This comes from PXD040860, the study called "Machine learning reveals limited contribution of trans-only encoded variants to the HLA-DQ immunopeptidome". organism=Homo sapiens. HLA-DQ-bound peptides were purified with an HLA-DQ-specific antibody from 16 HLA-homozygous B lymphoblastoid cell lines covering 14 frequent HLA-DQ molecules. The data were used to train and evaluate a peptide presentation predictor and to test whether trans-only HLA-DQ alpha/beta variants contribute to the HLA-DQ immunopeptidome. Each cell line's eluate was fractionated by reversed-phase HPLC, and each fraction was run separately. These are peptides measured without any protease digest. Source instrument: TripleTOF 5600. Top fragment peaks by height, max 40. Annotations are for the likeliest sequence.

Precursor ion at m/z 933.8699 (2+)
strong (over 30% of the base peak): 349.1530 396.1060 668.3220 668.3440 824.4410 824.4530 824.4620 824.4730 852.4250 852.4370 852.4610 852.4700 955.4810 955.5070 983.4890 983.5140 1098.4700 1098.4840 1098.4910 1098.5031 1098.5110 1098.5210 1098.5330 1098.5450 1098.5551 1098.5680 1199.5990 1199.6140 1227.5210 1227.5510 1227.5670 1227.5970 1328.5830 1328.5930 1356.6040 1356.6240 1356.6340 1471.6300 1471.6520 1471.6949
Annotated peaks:
396.11,y3 +M(ox)DD
349.15,b3 +SNF
668.32,b5 +YR
852.44,b7 +AL
983.49,b8 +M
1098.50,b9 +D
1227.55,b10 +E
1356.60,b11 +E
1471.63,b12 +D
824.44,a7
955.48,a8
1328.59,a11
Peptide call: SNFYRALMDEEDM(ox)DD (prob. 99%)
Theoretical neutral mass: 1865.7084 Da
Error: +9.0 ppm
Share of listed intensity explained: 29%
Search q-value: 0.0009
Measured neutral mass: 1865.725 Da